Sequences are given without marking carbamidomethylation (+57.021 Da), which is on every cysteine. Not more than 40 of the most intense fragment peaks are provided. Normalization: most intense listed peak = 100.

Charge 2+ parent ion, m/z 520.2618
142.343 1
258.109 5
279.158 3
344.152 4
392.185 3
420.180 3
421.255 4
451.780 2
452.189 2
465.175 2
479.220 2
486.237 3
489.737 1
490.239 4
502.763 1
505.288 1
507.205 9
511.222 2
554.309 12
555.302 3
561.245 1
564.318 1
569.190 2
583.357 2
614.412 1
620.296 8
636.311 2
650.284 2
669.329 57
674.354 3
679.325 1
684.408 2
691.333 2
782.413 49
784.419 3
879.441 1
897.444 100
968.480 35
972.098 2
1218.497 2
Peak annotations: 669.33: y5, 782.41: y6 +I, 897.44: y7 +D, 968.48: y8 +A, 258.11: b3 +AAD, 392.19: int IDY
Possible peptides:
  AADIDYLMK	0.99
Precursor mass error: +3.3 ppm
Explained intensity: 72%
Backbone bonds with an ion: 4 of 8
Neutral mass: 1038.509 Da

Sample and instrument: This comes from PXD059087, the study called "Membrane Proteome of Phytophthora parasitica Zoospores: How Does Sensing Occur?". Sample species: Phytophthora nicotianae. Sample details: material: zoospore cell body membrane fraction; time: zoospore stage; medium: V8 liquid medium, then 2% water agar for 7 days, zoospores released in water; extract: membrane-enriched (Mem-PER), SDS-PAGE gel band in-gel tryptic digest. Proteins were cut into peptides with trypsin. The measurements were made on timsTOF Pro.